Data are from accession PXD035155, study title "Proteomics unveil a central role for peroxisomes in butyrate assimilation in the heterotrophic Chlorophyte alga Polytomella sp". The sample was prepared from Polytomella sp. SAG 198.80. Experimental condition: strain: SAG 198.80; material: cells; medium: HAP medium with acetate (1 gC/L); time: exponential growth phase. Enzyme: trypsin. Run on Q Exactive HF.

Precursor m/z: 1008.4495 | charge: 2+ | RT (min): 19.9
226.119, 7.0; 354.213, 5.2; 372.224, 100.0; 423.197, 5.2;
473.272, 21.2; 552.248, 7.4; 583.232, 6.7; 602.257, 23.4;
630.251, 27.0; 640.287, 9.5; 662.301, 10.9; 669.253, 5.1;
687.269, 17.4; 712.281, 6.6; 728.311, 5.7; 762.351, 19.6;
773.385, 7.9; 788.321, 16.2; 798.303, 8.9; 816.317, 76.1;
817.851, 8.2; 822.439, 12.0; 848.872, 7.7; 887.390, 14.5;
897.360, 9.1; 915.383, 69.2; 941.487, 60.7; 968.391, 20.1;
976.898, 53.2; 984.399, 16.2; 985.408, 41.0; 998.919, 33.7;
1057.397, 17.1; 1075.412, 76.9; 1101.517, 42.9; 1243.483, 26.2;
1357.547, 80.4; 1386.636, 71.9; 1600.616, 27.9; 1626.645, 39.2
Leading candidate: FTDEHGEVC(cam)PANWTPGAK (confident)
Mods: carbamidomethylation on C9
Formula: C88H126N24O29S
Monoisotopic mass: 2014.8843 Da
Share of listed intensity explained: 76%
Backbone bonds with an ion: 10 of 17
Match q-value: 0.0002
Protein match: Peroxiredoxin (PPAR00522_LOCUS22015, A0A7S0YR55)
Residues: 165-182
Precursor neutral mass: 2014.884 Da
Assignments: 226.119 -> int(PGA), 354.213 -> y4-H2O+, 372.224 -> y4+, 423.197 -> int(HGEV), 473.272 -> y5+, 602.257 -> a5+, 630.251 -> b5+, 669.253 -> b6-H2O+, 687.269 -> b6+, 762.351 -> y14++, 773.385 -> y7+, 788.321 -> a7+, 798.303 -> b7-H2O+, 816.317 -> b7+, 887.390 -> a8+, 897.360 -> b8-H2O+, 915.383 -> b8+, 941.487 -> y9+, 1057.397 -> b9-H2O+, 1075.412 -> b9+, 1101.517 -> y10+, 1243.483 -> b11+, 1357.547 -> b12+, 1386.636 -> y13+, 1626.645 -> b14-H2O+